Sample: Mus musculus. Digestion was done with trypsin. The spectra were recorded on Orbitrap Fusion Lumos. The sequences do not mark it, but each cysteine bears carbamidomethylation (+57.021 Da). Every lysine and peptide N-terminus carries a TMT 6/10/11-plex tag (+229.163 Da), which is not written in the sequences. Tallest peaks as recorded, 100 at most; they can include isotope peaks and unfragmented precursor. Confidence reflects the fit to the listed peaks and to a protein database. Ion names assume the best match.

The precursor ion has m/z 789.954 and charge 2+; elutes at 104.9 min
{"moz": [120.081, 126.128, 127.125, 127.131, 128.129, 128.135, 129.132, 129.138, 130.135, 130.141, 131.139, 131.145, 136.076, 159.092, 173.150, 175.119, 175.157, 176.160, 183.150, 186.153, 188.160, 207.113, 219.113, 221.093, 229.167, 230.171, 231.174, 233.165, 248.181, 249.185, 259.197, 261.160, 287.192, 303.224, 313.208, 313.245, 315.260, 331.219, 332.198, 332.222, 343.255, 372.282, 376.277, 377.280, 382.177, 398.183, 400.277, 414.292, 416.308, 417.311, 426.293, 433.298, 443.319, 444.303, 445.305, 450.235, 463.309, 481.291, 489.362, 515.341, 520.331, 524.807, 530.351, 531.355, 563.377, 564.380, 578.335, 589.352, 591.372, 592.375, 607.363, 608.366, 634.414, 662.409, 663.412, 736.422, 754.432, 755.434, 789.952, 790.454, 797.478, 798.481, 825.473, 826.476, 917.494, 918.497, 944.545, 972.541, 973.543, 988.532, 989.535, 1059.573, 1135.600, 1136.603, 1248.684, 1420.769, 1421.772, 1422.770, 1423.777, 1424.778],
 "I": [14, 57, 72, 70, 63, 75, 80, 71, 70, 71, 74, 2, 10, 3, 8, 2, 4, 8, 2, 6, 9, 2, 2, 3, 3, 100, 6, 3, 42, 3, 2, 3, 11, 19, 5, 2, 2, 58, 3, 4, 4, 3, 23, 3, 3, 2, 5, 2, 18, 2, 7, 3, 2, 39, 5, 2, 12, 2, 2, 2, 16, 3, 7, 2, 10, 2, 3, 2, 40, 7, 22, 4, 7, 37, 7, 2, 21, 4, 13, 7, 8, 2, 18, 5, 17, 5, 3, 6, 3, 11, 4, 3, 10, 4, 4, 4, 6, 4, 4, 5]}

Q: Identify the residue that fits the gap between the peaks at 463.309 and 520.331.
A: For a gap of 57.022, the match is glycine (G), with residue mass 57.021.

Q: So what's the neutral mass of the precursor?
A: It comes to 1577.893 Da, via (m/z − 1.00728) × 2.

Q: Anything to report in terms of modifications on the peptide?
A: None.

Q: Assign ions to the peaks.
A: imm(F) = 120.081 | reporter ion = 126.128 | reporter ion = 127.125 | reporter ion = 127.131 | reporter ion = 128.129 | reporter ion = 128.135 | reporter ion = 129.132 | reporter ion = 129.138 | reporter ion = 130.135 | reporter ion = 130.141 | reporter ion = 131.139 | reporter ion = 131.145 | imm(Y) = 136.076 | internal FA = 219.113 | tag ion = 230.171 | tag ion M+1 = 231.174 | internal IF-CO = 233.165 | internal IF = 261.160 | a1 = 303.224 | b1 = 331.219 | internal IFA = 332.198 | b1 M+1 = 332.222 | y1 = 376.277 | y1 M+1 = 377.280 | internal FAY = 382.177 | a2 = 416.308 | a2 M+1 = 417.311 | b2-H2O = 426.293 | b2 = 444.303 | b2 M+1 = 445.305 | y2 = 463.309 | y3 = 520.331 | a3 = 563.377 | a3 M+1 = 564.380 | y4-H2O = 589.352 | b3 = 591.372 | b3 M+1 = 592.375 | y4 = 607.363 | y4 M+1 = 608.366 | a4 = 634.414 | b4 = 662.409 | b4 M+1 = 663.412 | y5-H2O = 736.422 | y5 = 754.432 | y5 M+1 = 755.434 | precursor^2 = 789.952 | precursor^2 M+1 = 790.454 | a5 = 797.478 | a5 M+1 = 798.481 | b5 = 825.473 | b5 M+1 = 826.476 | y6 = 917.494 | y6 M+1 = 918.497 | a6 = 944.545 | b6 = 972.541 | b6 M+1 = 973.543 | y7 = 988.532 | y7 M+1 = 989.535 | b7 = 1059.573 | y8 = 1135.600 | y8 M+1 = 1136.603 | y9 = 1248.684

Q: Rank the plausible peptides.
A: TIFAYFSGSK, almost certain, 99%

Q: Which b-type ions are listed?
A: b1, b2, b3, b4, b5, b6 and b7.

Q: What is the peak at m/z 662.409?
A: m/z 662.409: b4, the first 4 residues (TIFA), charge 1+.

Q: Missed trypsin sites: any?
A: The peptide contains none.

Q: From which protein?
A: Thioredoxin domain-containing protein 17 (Txndc17, Q9CQM5), residues 26 to 35.